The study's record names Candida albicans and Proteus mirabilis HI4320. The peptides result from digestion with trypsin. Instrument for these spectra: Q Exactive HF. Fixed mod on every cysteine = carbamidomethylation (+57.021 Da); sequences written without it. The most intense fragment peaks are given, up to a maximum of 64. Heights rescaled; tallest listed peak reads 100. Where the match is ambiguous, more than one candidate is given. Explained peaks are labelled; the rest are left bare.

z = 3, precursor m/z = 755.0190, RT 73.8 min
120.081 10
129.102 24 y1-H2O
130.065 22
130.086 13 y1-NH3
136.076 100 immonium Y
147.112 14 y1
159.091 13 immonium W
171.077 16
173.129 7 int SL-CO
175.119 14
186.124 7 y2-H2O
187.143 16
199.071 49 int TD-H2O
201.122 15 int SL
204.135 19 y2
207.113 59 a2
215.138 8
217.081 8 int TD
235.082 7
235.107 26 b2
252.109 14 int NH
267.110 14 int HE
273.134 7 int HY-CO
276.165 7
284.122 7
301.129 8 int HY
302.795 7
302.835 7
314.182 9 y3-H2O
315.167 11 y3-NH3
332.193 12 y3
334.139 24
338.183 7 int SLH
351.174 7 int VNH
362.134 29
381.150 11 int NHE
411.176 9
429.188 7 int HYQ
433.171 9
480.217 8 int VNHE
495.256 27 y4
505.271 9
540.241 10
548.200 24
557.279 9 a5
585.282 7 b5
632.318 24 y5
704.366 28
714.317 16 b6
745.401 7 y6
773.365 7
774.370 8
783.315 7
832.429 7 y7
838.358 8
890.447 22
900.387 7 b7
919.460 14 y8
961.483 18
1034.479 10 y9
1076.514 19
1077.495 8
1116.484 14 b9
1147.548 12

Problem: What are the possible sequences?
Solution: AYVNHEWTDLDSSLHYQGK, 99%

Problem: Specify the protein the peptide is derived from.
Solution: Conjugal transfer protein (PMIP19, B1VJ58, Proteus mirabilis), residues 143 to 161.

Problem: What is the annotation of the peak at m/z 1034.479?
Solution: Identity of m/z 1034.479: y9 - the last 9 residues (DSSLHYQGK), charge 1+.

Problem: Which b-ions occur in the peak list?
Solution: b2, b5, b6, b7 and b9.

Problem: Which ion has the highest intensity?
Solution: The ion observed at m/z 136.076 is immonium Y. It represents the immonium ion of tyrosine.